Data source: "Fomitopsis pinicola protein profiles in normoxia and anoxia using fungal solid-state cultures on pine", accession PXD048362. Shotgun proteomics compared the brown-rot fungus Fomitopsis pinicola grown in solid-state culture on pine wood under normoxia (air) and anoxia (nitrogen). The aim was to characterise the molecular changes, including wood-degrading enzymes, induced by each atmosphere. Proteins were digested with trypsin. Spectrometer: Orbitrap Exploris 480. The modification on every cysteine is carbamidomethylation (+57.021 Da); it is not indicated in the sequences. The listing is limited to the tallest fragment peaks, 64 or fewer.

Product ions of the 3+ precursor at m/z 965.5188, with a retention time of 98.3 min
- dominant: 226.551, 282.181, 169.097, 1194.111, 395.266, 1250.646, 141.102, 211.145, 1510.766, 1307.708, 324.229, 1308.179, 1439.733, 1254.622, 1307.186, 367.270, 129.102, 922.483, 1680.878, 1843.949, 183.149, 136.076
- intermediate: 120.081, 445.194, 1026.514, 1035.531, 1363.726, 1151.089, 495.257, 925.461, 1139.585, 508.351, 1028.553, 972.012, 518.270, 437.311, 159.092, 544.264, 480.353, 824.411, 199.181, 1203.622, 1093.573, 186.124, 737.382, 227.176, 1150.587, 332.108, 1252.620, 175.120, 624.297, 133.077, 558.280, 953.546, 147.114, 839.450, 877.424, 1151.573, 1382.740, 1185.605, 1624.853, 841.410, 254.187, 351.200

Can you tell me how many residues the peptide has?
It has 28 residues.

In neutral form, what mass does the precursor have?
Using (m/z − 1.00728) × 3, the mass is 2893.535 Da.

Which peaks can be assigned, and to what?
282.181 b3
169.097 b2
1194.111 y23 2+
395.266 b4
1250.646 y24 2+
141.102 a2
211.145 internal PL
1510.766 y15
324.229 internal PLL
1439.733 y14
1254.622 y12
1307.186 y25 2+
367.270 a4
129.102 y1-H2O
922.483 y18 2+
1680.878 y17
1843.949 y18
183.149 internal PL-CO
136.076 immonium Y
120.081 immonium F
445.194 internal LSDE
1026.514 y10
1363.726 y26 2+
1151.089 y22 2+ iso1
495.257 y5
925.461 y9
1139.585 y11
508.351 b5
1028.553 y20 2+
972.012 y19 2+
437.311 internal PLLL
480.353 a5
824.411 y8
199.181 internal LL-CO
186.124 internal GK
737.382 y7
227.176 internal LL
1150.587 y22 2+
332.108 internal SDE
624.297 y6
147.114 y1
839.450 b8
1185.605 y23-NH3 2+
254.187 a3
351.200 y3

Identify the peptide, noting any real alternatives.
APLLLSDELVYGIAGKDLTTSLEGSGFK
Estimated probability: 0.99
Could also be: none in contention